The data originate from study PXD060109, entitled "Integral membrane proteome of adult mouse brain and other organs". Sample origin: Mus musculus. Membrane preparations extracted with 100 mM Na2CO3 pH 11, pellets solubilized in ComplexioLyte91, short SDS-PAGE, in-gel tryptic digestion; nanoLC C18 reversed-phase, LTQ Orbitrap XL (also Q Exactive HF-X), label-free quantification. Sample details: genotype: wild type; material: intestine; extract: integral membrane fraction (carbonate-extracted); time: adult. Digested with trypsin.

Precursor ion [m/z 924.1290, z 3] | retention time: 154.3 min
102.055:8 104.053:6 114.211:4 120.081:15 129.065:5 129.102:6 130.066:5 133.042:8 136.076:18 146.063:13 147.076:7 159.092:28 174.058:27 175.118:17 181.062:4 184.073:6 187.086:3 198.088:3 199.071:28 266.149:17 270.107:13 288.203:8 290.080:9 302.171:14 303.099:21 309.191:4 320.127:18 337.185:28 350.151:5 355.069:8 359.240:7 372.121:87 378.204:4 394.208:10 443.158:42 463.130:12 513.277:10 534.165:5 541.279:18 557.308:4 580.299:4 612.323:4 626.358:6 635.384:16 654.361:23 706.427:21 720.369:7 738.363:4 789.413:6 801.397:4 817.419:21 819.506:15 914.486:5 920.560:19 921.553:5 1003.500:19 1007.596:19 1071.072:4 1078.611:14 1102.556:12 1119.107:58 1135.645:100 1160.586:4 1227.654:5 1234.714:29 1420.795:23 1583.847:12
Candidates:
1. [Acetyl]-MEC[Carbamidomethyl]APPAAGFLYWVGASTIAYLALR: 0.99
Mods: acetylation on the N-terminus and carbamidomethylation on C3
Formula: C129H192N30O34S2
Precursor mass error: -0.3 ppm
Intensity explained: 62%
Backbone bonds with an ion: 17 of 24
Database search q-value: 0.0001
Residues the ladder does not order: P5-L11, Y21-L22
Explained peaks: 175.118 [y1] | 288.203 [y2] | 359.240 [y3] | 635.384 [y5] | 706.427 [y6] | 819.506 [y7] | 920.560 [y8] | 1007.596 [y9] | 1078.611 [y10] | 1135.645 [y11] | 1234.714 [y12] | 1420.795 [y13] | 1583.847 [y14] | 1119.107 [y21++] | 174.058 [b1] | 303.099 [b2] | 463.130 [b3] | 534.165 [b4] | 146.063 [a1] | 129.065 [internal-AG] | 266.149 [internal-APP] | 290.080 [internal-EC[Carbamidomethyl]] | 302.171 [internal-STI] | 337.185 [internal-APPA] | 350.151 [internal-YW] | 394.208 [internal-PPAAG] | 541.279 [internal-PPAAGF] | 557.308 [internal-PAAGFL] | 102.055 [E immonium] | 104.053 [M immonium] | 120.081 [F immonium] | 133.042 [C(cam) immonium] | 136.076 [Y immonium] | 159.092 [W immonium]